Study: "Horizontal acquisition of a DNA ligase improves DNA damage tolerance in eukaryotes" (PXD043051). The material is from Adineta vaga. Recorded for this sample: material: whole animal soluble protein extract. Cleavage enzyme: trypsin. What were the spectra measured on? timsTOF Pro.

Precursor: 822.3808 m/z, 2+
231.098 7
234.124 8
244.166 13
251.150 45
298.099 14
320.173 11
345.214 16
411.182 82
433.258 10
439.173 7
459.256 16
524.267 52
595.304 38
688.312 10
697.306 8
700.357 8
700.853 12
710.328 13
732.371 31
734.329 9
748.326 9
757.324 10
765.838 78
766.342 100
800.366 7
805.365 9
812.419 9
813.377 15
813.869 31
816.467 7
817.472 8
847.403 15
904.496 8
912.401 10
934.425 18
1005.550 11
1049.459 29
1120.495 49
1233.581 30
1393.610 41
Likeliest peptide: IHC[+71.0371]VADSDC[+57.0215]LNTPK - likely
Ion assignments: 244.166 (y2), 251.150 (b2), 345.214 (y3), 411.182 (HC[+71.0371]V internal), 459.256 (y4), 524.267 (b4), 595.304 (b5), 688.312 (y12-H2O²⁺), 697.306 (y12²⁺), 710.328 (b6), 732.371 (y6), 757.324 (y13-NH3²⁺), 765.838 (y13²⁺), 766.342 (y13²⁺ M+1), 813.377 (prec-H2O²⁺), 813.869 (prec-NH3²⁺), 847.403 (y7), 934.425 (y8), 1049.459 (y9), 1120.495 (y10), 1393.610 (y12)